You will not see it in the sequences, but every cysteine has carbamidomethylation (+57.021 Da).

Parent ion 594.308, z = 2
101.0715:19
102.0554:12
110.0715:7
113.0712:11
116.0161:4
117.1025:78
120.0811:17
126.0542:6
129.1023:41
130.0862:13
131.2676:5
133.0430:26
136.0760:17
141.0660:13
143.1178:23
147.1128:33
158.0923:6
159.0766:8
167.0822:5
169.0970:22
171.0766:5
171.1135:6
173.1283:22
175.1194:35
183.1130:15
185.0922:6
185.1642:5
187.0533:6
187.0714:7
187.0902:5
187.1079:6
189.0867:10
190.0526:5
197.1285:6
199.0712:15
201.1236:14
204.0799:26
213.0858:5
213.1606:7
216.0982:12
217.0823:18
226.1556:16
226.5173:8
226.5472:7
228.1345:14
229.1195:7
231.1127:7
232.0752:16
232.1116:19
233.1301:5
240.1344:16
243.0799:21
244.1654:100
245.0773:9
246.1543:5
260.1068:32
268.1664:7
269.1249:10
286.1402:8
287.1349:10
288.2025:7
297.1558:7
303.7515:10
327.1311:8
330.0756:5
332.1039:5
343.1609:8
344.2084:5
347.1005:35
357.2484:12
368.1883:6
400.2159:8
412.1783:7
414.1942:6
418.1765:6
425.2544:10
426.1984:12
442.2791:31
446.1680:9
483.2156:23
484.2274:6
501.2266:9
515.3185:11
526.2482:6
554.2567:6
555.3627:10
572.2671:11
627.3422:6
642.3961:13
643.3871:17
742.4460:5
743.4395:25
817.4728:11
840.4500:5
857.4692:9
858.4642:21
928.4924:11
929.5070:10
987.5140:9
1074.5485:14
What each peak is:
y(1) 147.1128
y(2) 244.1654
y(3) 357.2484
y(5) 515.3185
y(6) 643.3871
y(7) 742.4460
y(8) 857.4692
b(2) 260.1068
b(4) 446.1680
y(1)-H2O 129.1023
y(1)-NH3 130.0862
y(2)-H2O 226.1556
y(8)-NH3 840.4500
a(2) 232.1116
a(4) 418.1765
internal QSA-H2O 269.1249
internal ADV 286.1402
internal QSA 287.1349
internal DVQ 343.1609
internal CAD 347.1005
internal QSAL 400.2159
imm(Q) 101.0715
imm(C(cam)) 133.0430
Possible peptides: {"VCADVQSALPK": "very high"}
Mods: only the fixed ones | Calculated mass: 1186.6016 Da | Matched intensity: 34% | Cleavages seen: 8 of 10 | Organism: Drosophila melanogaster | Observed mass: 1186.601 Da | Stretches of unproven order: V1-C2, S7-A8

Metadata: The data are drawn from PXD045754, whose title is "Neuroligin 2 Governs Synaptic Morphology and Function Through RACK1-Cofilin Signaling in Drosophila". The sample material stems from Drosophila melanogaster. Sample conditions: extract: affinity pull-down. The digest was prepared with trypsin. Fragmentation by HCD; spectra measured on Q Exactive.